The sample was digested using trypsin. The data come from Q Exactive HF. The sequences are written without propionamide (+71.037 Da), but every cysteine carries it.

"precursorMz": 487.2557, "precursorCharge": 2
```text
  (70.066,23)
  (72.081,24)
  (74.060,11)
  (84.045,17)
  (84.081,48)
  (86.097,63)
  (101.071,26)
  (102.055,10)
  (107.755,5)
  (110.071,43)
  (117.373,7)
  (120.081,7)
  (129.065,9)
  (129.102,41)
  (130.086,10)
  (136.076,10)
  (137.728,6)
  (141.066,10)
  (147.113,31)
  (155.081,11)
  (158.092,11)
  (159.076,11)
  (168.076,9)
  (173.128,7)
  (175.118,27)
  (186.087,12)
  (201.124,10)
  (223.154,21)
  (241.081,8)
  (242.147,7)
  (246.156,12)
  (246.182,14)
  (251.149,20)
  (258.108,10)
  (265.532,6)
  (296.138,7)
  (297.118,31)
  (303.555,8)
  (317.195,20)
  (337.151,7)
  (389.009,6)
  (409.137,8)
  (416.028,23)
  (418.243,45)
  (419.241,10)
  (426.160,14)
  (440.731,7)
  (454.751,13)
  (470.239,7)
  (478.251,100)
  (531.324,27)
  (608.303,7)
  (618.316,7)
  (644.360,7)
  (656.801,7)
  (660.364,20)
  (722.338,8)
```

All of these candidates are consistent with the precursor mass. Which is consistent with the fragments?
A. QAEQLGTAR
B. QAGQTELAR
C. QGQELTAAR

Candidate C. For the b and y ions, the match counts are 2 for A, 2 for B and 7 for C.

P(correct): 99%
Annotated peaks: y(1) (175.118), y(2) (246.156), y(3) (317.195), y(4) (418.243), y(5) (531.324), y(6) (660.364), b(2) (186.087), b(2)-H2O (168.076), b(3)-H2O (296.138), b(3)-NH3 (297.118), b(4)-NH3 (426.160), a(1) (101.071), a(2) (158.092), p-H2O++ (478.251), internal QE (258.108), immonium T (74.060), immonium E-H2O (84.045), immonium L/I (86.097), immonium E (102.055)